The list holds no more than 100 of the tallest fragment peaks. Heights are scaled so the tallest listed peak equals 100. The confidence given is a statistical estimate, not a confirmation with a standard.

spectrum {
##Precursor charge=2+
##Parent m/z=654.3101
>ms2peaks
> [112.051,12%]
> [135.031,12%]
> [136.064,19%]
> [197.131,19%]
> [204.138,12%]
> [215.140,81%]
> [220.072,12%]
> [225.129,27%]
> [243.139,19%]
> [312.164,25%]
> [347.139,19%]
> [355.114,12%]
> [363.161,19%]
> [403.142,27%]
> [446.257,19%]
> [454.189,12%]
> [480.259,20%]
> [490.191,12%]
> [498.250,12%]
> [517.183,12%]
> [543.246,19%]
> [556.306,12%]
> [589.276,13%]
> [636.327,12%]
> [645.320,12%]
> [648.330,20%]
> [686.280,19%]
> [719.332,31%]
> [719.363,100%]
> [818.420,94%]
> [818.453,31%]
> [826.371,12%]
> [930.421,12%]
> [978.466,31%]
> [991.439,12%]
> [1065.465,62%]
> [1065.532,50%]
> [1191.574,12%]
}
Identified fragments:
m/z 204.138: y2
m/z 446.257: y4
m/z 719.363: y7
m/z 818.420: y8
m/z 978.466: y9
m/z 243.139: b2
m/z 490.191: b4
m/z 589.276: b5
m/z 225.129: b2-18
m/z 312.164: b3-18
m/z 686.280: b6-18
m/z 215.140: a2
m/z 645.320: precursor-18^2+
m/z 347.139: internal SC(cam)V
Putative peptide: EISC(cam)VDSAELGK
ID confidence: 0.90
Modified residues: carbamidomethylation on C4
Theoretical neutral mass: 1306.6075 Da
Error: -1.4 ppm
Explained intensity: 50%
Source protein: Phosphoglucosamine mutase (glmM, Q8X9L2)

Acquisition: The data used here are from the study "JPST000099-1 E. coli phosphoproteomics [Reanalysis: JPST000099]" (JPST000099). Sample origin: Escherichia coli. Recorded for this sample: extract: phosphopeptide enrichment. The proteins underwent trypsin digestion. The instrument in this experiment was TripleTOF 5600.